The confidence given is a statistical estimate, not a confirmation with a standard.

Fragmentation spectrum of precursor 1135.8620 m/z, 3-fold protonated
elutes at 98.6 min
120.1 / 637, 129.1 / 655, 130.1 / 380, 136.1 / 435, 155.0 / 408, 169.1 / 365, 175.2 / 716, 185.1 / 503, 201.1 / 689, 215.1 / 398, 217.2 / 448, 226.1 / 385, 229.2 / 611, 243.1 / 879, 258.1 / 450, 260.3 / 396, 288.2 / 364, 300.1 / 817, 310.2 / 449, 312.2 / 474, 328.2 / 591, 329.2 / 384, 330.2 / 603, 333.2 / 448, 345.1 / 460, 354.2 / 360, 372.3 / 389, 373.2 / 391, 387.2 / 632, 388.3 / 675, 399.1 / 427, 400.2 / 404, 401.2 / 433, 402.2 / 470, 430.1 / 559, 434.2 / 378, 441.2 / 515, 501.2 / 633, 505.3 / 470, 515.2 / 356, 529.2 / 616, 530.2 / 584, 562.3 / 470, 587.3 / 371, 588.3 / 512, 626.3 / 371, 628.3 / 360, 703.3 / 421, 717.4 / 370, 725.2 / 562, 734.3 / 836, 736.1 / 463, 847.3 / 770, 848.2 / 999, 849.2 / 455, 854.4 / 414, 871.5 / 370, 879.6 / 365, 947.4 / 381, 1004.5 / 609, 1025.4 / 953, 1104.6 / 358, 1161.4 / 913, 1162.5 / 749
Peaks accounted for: 175.2 is y1 +R, 333.2 is y3 +TG, 434.2 is y4 +T, 505.3 is y5 +A, 562.3 is y6 +G, 725.2 is y7 +Y, 854.4 is y8 +E, 1025.4 is y10 +GN, 529.2 is b6, 626.3 is b7 +P, 129.1 is a2, 120.1 is Imm-F, 136.1 is Imm-Y
Sequence: VGAGPFPTELFDETGEFLC(cam)K(cam)QGNEYGATTGR 30%

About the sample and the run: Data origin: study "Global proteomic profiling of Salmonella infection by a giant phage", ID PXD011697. Derived from Salmonella phage SPN3US. Sample details: material: cells; medium: M9CA medium with glucose. For digestion, trypsin was used. Source instrument: Orbitrap Fusion Lumos. Expect fragment mass errors of up to 0.5 m/z.